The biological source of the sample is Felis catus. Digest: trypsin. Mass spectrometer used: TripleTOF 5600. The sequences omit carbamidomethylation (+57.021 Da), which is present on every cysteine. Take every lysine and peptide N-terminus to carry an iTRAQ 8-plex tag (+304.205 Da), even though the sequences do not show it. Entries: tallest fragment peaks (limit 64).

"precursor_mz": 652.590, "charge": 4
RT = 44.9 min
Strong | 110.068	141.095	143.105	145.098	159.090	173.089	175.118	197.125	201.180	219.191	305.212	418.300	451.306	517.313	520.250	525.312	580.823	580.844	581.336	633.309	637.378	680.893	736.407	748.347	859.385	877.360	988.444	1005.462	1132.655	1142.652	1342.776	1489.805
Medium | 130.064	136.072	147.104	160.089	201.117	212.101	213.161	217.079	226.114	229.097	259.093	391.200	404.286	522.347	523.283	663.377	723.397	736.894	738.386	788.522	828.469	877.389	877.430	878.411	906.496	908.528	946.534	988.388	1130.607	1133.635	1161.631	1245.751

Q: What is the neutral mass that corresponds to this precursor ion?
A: It comes to 2606.331 Da, via (m/z − 1.00728) × 4.

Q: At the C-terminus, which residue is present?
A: That is arginine (R).

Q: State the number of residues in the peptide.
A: 19 amino acid residues.

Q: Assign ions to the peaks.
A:
y1 +R 175.12
y3 +SE 391.20
y5 +LE 633.31
y6 +D 748.35
y7 +E 877.39
y8 +Q 1005.46
b1 +I 418.30
b7(2+) 580.82
b8(2+) +I 637.38
b9(2+) +S 680.89
b10 +E 1489.81
y7-H2O 859.39
b7-H2O 1142.65
b9-H2O 1342.78
b10-H2O(2+) 736.41
b10-NH3(2+) 736.89
cleaved tag 305.21

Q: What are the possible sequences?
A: IRELESQISELQEDLESER
Match confidence: 0.99

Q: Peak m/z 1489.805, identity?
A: At m/z 1489.805: b10, corresponding to the first 10 residues (IRELESQISE), charge 1+.

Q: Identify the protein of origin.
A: Myosin-9 (MYH9, A0ABI7YXZ1), residues 1127 to 1145.

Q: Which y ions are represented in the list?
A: y1, y3, y5, y6, y7 and y8.